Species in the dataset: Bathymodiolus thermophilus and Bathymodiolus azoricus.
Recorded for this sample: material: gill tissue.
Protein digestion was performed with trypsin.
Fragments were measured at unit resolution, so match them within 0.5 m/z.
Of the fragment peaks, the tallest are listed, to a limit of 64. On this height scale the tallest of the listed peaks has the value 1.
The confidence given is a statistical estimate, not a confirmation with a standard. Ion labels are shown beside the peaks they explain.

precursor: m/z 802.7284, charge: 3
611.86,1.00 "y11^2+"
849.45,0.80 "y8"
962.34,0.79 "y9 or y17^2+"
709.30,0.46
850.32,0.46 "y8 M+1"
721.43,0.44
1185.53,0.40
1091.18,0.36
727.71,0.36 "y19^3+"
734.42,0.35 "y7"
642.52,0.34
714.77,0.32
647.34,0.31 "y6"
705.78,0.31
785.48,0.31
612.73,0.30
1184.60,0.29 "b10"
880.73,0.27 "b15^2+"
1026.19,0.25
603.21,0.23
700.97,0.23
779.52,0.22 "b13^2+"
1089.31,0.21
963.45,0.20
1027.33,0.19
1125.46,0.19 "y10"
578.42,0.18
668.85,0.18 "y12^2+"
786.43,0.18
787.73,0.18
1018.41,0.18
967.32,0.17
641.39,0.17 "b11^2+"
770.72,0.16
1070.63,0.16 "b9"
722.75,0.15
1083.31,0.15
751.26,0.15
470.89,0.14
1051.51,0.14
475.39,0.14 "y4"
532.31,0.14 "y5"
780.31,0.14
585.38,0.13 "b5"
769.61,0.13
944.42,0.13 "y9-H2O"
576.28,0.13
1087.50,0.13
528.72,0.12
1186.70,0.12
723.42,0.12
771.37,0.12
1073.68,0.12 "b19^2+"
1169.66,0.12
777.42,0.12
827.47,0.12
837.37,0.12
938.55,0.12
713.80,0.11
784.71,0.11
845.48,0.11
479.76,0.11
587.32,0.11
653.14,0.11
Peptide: LLQETKLDENPYIDSN(+0.98)GDVNK
Est. probability: 0.95
Formula: C103H164N26O40; Theoretical neutral mass: 2405.1598 Da; Error: +1.5 ppm; Bond coverage: 11 of 20; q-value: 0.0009; Order not fixed by the main ion series: Q3-T5, K6-E9, Y12-I13, D18-V19, N20-K21